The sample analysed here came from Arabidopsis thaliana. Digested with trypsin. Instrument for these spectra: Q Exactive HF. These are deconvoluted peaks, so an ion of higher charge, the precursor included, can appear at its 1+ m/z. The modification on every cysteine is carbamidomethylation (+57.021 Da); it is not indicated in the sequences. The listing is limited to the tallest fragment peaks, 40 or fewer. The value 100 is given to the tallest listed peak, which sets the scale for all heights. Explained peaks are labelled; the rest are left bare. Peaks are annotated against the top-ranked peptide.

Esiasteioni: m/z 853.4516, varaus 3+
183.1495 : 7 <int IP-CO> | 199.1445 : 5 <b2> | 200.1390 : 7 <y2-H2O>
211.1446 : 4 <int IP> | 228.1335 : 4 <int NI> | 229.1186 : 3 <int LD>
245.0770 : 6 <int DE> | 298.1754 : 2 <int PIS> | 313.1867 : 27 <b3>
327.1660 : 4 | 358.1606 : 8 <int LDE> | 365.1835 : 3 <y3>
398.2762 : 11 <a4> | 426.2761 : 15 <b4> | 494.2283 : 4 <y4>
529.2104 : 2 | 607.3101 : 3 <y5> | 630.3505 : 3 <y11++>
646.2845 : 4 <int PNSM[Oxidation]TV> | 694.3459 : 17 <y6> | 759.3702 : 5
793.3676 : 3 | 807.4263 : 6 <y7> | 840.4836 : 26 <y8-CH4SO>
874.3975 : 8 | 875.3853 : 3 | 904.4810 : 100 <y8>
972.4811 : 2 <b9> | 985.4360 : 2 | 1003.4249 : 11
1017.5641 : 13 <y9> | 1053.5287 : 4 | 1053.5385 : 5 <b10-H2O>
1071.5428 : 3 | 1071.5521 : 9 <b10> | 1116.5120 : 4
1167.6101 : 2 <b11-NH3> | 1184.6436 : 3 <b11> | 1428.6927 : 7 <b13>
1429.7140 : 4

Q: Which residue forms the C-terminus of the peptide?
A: K = lysine.

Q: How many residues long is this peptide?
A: Residues: 23.

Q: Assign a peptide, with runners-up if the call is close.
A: VVNIPNSM[Oxidation]TVLDELLPISIEM[Oxidation]AK
Probability: 99%
Could also be: none

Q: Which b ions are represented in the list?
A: b2, b3, b4, b9, b10, b11 and b13.

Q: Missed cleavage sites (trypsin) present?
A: None were missed.

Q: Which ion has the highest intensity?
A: mz=904.4810; ion=y8; description=the last 8 residues (PISIEMAK), charge 1+